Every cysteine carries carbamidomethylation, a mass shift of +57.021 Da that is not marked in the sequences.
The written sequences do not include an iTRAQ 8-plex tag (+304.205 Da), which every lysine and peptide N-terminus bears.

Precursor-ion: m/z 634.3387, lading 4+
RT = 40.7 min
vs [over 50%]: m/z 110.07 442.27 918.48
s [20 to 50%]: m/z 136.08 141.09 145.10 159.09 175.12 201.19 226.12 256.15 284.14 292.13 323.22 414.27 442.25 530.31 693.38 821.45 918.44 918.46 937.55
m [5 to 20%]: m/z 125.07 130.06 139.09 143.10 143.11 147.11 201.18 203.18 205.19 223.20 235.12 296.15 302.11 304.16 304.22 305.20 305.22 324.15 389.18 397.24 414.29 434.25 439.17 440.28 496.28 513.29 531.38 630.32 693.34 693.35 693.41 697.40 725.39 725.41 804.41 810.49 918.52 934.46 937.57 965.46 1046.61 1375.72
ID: HPWIVHWDQLPQYQLNR
Est. probability: 99%
Elemental formula: C112[13C]7H172N33[15N]O28; Monoisotopic mass: 2533.3286 Da; Precursor mass error: -1.1 ppm; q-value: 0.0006; Source protein: Ribosomal protein S6 kinase (EIF1AX, A0ABI7VY58); Protein positions: 676-692; Precursor neutral mass: 2533.326 Da; Order not fixed by the main ion series: P2-W3, I4-V5, H6-D8, Q9-L10, P11-Q12, Q14-N16
Annotated peaks: 175.12 y1, 530.31 y4, 693.38 y5, 918.48 y7, 442.27 b1, 725.41 b3, 937.55 b5, 1375.72 b8, 804.41 y6-NH3, 414.27 a1, 697.40 a3, 389.18 PQY internal, 439.17 HWD internal, 110.07 imm. H, 136.08 imm. Y, 159.09 imm. W

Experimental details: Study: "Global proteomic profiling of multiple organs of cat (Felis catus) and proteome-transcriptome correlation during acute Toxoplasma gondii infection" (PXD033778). Sample from Felis catus. Sample details: time: 7 days post-infection. enzyme=trypsin. Tandem mass spectra were obtained on TripleTOF 5600.